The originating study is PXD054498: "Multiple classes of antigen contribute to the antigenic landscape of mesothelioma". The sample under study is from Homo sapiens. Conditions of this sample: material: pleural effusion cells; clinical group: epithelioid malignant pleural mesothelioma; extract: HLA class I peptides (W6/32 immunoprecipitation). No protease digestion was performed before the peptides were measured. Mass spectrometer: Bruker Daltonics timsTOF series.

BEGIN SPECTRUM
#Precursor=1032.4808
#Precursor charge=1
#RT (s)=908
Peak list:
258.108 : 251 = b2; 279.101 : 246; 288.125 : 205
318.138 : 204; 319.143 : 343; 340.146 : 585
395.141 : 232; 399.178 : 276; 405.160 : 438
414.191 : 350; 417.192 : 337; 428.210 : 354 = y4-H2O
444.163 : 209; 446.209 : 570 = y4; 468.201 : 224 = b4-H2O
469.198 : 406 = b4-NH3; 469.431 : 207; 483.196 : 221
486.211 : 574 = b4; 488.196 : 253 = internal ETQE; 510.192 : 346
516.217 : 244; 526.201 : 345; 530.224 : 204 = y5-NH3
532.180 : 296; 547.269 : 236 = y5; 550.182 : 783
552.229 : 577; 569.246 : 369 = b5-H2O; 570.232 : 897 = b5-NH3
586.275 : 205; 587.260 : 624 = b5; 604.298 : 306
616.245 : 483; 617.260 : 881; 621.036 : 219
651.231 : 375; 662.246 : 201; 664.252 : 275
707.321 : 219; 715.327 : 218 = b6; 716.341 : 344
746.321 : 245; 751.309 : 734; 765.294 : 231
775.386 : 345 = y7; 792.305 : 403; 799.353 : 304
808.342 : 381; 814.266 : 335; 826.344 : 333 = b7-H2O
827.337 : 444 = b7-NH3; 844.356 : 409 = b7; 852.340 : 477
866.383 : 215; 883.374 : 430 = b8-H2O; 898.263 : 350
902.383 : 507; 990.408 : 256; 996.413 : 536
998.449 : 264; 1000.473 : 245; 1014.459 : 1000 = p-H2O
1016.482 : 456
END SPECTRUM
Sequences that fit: {"QEVETQEGL": "90%", "LQEDTQELG": "10%"}
Share of listed intensity explained: 34%; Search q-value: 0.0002; Taxon: Homo sapiens